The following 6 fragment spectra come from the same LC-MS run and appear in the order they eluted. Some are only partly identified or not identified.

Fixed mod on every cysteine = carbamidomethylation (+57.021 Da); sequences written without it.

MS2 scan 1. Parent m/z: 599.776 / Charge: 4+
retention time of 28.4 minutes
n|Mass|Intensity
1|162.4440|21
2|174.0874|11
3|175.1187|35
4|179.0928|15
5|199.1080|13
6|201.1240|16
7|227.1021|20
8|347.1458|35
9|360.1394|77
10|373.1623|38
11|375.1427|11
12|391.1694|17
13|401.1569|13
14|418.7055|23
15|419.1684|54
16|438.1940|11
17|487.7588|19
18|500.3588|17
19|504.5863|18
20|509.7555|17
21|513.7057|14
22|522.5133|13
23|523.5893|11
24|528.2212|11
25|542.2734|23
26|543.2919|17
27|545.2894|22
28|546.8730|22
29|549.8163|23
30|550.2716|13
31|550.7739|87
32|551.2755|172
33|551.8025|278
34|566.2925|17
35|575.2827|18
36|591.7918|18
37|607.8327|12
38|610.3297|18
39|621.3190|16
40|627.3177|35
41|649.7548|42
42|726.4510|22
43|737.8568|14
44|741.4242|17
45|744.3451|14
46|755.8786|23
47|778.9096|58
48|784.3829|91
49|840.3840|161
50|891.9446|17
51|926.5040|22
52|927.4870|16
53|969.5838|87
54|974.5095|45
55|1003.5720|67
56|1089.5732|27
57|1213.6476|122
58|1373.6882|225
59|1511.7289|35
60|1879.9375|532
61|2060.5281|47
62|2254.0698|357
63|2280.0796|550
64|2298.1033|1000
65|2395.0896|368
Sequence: (-17.03)-QTS(+79.97)HPSKGHCDESRPELVLR
Match confidence: favoured
Alternative assignments: (-17.03)-QT(+79.97)SHPSKGHCDESRPELVLR [outside chance]
From protein: Autophagy-related protein 2 homolog B isoform X1 (atg2b, A0A6P6LL81)
Assigned peaks (first sequence):
* 175.1187 = y(1)
* 500.3588 = y(4)
* 726.4510 = y(6)
* 969.5838 = y(8)
* 549.8163 = y(9)^2
* 1213.6476 = y(10)
* 1373.6882 = y(11)
* 755.8786 = y(12)^2
* 784.3829 = y(13)^2
* 891.9446 = y(15)^2
* 1879.9375 = y(16)
* 627.3177 = y(16)^3
* 419.1684 = b(4)-H3PO4
* 575.2827 = p-H3PO4^4

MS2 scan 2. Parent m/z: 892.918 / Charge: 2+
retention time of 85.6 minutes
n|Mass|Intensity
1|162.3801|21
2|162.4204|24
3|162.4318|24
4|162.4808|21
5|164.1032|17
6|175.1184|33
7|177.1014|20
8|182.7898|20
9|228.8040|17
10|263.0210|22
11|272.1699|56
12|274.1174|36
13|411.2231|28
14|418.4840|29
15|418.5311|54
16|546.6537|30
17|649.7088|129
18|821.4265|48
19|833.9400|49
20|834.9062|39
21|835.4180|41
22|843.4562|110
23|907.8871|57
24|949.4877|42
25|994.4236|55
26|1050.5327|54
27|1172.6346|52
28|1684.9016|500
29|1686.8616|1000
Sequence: (-17.03)-QLS(+79.97)LTETQHQANVPR
Match confidence: uncertain
Alternative assignments: (-17.03)-QLSLT(+79.97)ETQHQANVPR [outside chance]
Assigned peaks (first sequence):
* 175.1184 = y(1)
* 272.1699 = y(2)
* 821.4265 = y(7)
* 411.2231 = y(7)^2
* 949.4877 = y(8)
* 1050.5327 = y(9)

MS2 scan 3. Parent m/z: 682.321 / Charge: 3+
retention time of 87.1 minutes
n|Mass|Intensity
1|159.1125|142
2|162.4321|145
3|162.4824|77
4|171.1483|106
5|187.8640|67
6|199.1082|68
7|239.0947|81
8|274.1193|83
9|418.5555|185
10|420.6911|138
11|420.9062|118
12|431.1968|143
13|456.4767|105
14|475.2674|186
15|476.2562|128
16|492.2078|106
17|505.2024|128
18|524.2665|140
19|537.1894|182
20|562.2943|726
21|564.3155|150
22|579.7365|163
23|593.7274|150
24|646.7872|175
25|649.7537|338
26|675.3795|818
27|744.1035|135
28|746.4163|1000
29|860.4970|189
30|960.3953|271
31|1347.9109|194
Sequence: S(+79.97)SSDHHLDNILALSGSGVR
Match confidence: outside chance
Alternative assignments: SS(+79.97)SDHHLDNILALSGSGVR [outside chance]; SSS(+79.97)DHHLDNILALSGSGVR [outside chance]
Assigned peaks (first sequence):
* 475.2674 = y(5)
* 562.2943 = y(6)
* 675.3795 = y(7)
* 746.4163 = y(8)
* 537.1894 = b(9)^2
* 593.7274 = b(10)^2

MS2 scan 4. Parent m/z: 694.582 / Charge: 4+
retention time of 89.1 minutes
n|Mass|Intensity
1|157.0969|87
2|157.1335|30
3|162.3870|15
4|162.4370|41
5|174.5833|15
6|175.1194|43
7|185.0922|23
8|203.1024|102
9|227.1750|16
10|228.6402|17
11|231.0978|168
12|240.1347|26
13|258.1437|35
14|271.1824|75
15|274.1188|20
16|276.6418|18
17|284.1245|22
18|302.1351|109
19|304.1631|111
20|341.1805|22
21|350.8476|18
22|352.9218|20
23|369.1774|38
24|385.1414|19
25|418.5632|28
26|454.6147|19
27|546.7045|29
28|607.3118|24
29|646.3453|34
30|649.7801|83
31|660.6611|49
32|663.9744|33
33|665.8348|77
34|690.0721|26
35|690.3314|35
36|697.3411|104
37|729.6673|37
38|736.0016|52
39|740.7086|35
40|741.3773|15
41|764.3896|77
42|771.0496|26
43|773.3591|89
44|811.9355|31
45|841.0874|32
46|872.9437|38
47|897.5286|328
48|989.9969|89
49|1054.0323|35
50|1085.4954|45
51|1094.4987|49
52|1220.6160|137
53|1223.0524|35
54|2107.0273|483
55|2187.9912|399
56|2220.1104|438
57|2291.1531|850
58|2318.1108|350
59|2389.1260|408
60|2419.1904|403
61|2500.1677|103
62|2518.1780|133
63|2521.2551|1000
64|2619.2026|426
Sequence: GVTEAIQSFS(+79.97)YRSQEDLNEPIRR
Match confidence: uncertain
Alternative assignments: GVTEAIQSFSYRS(+79.97)QEDLNEPIRR [uncertain]; GVTEAIQS(+79.97)FSYRSQEDLNEPIRR [outside chance]
Assigned peaks (first sequence):
* 175.1194 = y(1)
* 271.1824 = y(4)^2
* 897.5286 = y(7)
* 663.9744 = y(15)^3
* 2318.1108 = y(18)
* 773.3591 = y(18)^3
* 2389.1260 = y(19)
* 2518.1780 = y(20)
* 2619.2026 = y(21)
* 157.0969 = b(2)
* 258.1437 = b(3)
* 1223.0524 = b(21)^2
* 872.9437 = y(14)-H3PO4^2
* 989.9969 = y(16)-H3PO4^2
* 2107.0273 = y(17)-H3PO4
* 2187.9912 = y(17)-NH3
* 1054.0323 = y(17)-H3PO4^2
* 1094.4987 = y(17)-NH3^2
* 2220.1104 = y(18)-H3PO4
* 2291.1531 = y(19)-H3PO4
* 2500.1677 = y(20)-H2O
* 2521.2551 = y(21)-H3PO4
* 240.1347 = b(3)-H2O
* 369.1774 = b(4)-H2O
* 690.0721 = p-H2O^4
* 690.3314 = p-NH3^4
* 203.1024 = int. TE-CO
* 231.0978 = int. TE
* 284.1245 = int. TEA-H2O
* 302.1351 = int. TEA

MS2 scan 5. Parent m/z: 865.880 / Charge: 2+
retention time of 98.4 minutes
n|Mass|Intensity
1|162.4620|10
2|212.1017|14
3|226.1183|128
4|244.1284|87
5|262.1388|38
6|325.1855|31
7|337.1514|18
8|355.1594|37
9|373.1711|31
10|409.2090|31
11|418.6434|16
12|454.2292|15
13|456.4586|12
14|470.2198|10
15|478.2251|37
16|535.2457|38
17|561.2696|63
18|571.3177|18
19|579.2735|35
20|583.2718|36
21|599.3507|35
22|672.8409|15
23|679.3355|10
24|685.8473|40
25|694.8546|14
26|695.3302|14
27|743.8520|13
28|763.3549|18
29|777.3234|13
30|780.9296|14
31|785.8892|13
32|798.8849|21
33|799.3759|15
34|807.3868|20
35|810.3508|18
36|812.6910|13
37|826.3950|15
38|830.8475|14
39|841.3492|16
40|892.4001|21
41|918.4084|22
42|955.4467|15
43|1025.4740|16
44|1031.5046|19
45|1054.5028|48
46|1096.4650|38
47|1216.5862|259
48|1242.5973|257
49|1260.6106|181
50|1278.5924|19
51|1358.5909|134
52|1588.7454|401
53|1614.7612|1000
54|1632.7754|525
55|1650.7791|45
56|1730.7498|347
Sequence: (+42.01)-SDKPNLEEVTS(+79.97)FDK
Match confidence: uncertain
Alternative assignments: (+42.01)-SDKPNLEEVT(+79.97)SFDK [outside chance]
Assigned peaks (first sequence):
* 262.1388 = y(2)
* 409.2090 = y(3)
* 1358.5909 = y(11)
* 743.8520 = y(12)^2
* 373.1711 = b(3)
* 470.2198 = b(4)
* 826.3950 = b(7)
* 955.4467 = b(8)
* 478.2251 = b(8)^2
* 1054.5028 = b(9)
* 244.1284 = y(2)-H2O
* 579.2735 = y(5)-H3PO4
* 807.3868 = y(7)-H3PO4
* 1260.6106 = y(11)-H3PO4
* 694.8546 = y(12)-H3PO4^2
* 355.1594 = b(3)-H2O
* 679.3355 = b(6)-H2O
* 1730.7498 = p

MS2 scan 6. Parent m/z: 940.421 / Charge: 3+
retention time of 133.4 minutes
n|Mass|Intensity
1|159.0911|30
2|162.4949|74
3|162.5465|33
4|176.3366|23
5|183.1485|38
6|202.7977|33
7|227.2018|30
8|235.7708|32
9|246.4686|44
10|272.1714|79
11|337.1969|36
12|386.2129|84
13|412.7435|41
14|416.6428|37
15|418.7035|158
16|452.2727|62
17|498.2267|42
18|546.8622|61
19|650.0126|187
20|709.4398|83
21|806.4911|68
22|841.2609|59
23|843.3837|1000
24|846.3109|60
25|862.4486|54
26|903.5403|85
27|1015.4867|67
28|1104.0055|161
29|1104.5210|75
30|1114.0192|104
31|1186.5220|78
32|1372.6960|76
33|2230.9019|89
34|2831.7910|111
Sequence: SVGGSGAPGGSCDFLGGGGGDS(+79.97)PPPLLNPR
Match confidence: uncertain
Alternative assignments: nothing close
Assigned peaks:
* 272.1714 = y(2)
* 386.2129 = y(3)
* 709.4398 = y(6)
* 806.4911 = y(7)
* 903.5403 = y(8)
* 452.2727 = y(8)^2
* 1372.6960 = y(15)-H3PO4
* 498.2267 = b(7)-H2O

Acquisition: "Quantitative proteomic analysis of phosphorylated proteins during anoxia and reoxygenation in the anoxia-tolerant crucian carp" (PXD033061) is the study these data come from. Sample organism: Carassius carassius. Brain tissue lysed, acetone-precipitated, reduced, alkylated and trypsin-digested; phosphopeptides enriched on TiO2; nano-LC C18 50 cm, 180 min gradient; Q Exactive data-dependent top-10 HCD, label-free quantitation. The sample: material: brain; extract: phosphopeptides (TiO2 enrichment). Digestion enzyme: trypsin. Mass spectrometer: Q Exactive.